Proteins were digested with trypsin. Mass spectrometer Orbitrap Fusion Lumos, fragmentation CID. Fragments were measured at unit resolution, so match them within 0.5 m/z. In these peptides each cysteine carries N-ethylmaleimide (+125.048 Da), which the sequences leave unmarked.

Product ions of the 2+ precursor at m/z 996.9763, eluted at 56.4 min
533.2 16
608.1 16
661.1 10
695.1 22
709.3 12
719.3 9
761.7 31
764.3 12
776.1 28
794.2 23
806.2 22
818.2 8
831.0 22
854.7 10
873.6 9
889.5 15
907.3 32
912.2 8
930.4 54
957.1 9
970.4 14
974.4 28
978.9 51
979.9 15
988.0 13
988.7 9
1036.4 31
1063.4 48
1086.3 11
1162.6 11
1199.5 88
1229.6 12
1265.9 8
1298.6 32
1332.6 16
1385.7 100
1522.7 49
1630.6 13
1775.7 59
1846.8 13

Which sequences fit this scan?
* NNELHSVYETSWGLSTR - 0.99

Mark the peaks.
y12 = 1385.7, y10 = 1199.5, y13 = 1522.7, y11 = 1298.6, y8 = 907.3, y9 = 1036.4, y13^2 = 761.7, b7-18 = 776.1, b7 = 794.2, b6 = 695.1, y7 = 806.2, b5 = 608.1, y5 = 533.2, prec-18^2 = 988.0, b14 = 1630.6, b9 = 1086.3, b8 = 957.1, y6 = 719.3, prec-17^2 = 988.7, y14^2 = 818.2